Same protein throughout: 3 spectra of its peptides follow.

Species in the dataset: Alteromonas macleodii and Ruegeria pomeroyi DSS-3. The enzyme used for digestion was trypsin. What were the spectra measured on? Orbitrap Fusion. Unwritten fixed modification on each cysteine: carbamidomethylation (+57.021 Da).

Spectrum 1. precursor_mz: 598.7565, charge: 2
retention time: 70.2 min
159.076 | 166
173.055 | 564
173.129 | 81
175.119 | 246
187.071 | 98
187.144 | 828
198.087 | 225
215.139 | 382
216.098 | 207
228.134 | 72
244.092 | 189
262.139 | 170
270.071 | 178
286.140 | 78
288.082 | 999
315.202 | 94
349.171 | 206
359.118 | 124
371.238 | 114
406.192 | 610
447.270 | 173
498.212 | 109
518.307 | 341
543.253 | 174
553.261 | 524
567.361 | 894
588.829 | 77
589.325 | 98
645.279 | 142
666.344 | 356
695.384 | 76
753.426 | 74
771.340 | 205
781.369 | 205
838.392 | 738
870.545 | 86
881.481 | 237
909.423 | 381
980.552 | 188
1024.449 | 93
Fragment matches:
159.076 → internal DA-CO
173.055 → b2
187.071 → internal DA
244.092 → internal GDA
262.139 → y2
270.071 → b3-H2O
286.140 → internal GDL
288.082 → b3
349.171 → y3
359.118 → b4
406.192 → y4
553.261 → y5
666.344 → y6
781.369 → y7
838.392 → y8
909.423 → y9
1024.449 → y10
Best candidate: DGDAGDLFGSDK
Assignment confidence: confident, 99%
Another precursor seems to contribute: RADEAPMITLATAHPAK (3+, m/z 598.32): y3 315.202, b5 543.253, y7 695.384, b7 771.340

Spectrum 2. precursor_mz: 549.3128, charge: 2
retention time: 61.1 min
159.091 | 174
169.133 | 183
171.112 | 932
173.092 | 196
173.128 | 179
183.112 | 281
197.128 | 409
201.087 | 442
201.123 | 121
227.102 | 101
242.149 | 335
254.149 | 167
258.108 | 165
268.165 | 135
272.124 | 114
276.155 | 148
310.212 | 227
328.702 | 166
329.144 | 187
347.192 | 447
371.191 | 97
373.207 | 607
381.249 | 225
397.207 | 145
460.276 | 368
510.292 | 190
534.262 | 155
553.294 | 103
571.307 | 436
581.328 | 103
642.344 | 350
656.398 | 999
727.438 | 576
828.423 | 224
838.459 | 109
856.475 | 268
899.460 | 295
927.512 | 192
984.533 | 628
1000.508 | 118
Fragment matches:
169.133 → internal PV-CO
171.112 → b2
173.092 → internal AE-CO
197.128 → internal PV
201.087 → internal AE
242.149 → b3
258.108 → internal GAE
268.165 → internal APV
272.124 → internal AEA
276.155 → y2
310.212 → internal PVI
328.702 → y6²⁺
329.144 → internal GAEA
347.192 → y3
371.191 → b4
381.249 → internal APVI
397.207 → internal EAPV
460.276 → y4
510.292 → internal PVIAE
656.398 → y6
727.438 → y7
838.459 → y8-H2O
856.475 → y8
927.512 → y9
984.533 → y10
Best candidate: LGAEAPVIAEK
Assignment confidence: confident, 99%
Another precursor seems to contribute: VTAWAPTPEK (2+, m/z 550.29): b2 201.123, y3 373.207, y5 571.307, y6 642.344, y7 828.423, y8 899.460, y9 1000.508

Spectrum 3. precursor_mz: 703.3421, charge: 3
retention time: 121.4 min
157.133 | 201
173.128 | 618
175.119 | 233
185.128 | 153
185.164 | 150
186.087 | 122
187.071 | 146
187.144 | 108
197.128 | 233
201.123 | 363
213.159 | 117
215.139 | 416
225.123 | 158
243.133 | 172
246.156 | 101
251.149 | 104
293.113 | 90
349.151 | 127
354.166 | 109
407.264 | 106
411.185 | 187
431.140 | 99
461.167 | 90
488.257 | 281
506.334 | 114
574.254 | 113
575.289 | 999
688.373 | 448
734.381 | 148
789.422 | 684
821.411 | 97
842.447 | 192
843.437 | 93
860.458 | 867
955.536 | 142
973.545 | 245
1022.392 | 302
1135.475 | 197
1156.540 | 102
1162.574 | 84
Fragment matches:
157.133 → internal IA-CO
173.128 → internal LS-CO
175.119 → y1
185.128 → internal IA
187.071 → internal EG
201.123 → internal LS
215.139 → a2
225.123 → b2-H2O
243.133 → b2
246.156 → y2
293.113 → internal YE
354.166 → b3-H2O
411.185 → b4-H2O
431.140 → internal EADD
488.257 → y4
574.254 → b5-H2O
575.289 → y5
688.373 → y6
789.422 → y7
842.447 → y8-H2O
843.437 → y8-NH3
860.458 → y8
955.536 → y9-H2O
973.545 → y9
1022.392 → b9
1135.475 → b10
Best candidate: ELEGYEADDIIATLSNQAR
Assignment confidence: confident, 99%

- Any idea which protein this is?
  DNA polymerase I (polA, Q5LLS7, Ruegeria pomeroyi).

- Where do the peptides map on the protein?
  ELEGYEADDIIATLSNQAR (114-132), LGAEAPVIAEK (295-305), DGDAGDLFGSDK (385-396).

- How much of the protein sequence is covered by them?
  Residues covered: 42; residues in the protein: 933; coverage: 5%.